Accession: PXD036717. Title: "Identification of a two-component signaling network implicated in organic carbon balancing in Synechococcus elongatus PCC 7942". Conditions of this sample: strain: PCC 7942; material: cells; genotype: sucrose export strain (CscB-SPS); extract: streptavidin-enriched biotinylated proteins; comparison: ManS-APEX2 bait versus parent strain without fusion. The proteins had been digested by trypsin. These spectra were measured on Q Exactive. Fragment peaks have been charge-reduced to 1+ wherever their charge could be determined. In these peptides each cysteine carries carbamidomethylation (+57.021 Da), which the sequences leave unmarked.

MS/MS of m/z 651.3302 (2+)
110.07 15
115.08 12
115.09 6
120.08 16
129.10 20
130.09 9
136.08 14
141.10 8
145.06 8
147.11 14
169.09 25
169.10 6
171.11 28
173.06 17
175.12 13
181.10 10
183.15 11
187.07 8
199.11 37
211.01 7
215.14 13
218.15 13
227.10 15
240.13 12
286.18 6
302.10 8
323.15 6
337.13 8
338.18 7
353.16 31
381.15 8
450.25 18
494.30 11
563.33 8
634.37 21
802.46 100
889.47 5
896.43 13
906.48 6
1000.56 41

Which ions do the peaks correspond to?
F immonium 120.08; a2 145.06; b2 173.06; y1 175.12; internal PAA 240.13; b3 302.10; y4 450.25; y5 563.33; y6 634.37; y8 802.46; y10 1000.56

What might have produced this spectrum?
DGEPTPAAIGFAR
Confidence: 99%
Could also be: none

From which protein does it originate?
Glycine--tRNA ligase beta subunit (glyS, Q31SB9), residues 81 to 93 (shared; other genes: 1).

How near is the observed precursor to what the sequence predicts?
A theoretical m/z of 651.3279 puts the error at +3.6 ppm.

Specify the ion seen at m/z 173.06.
The peak at m/z 173.06 is the ion b2, which here means the first 2 residues (DG), charge 1+.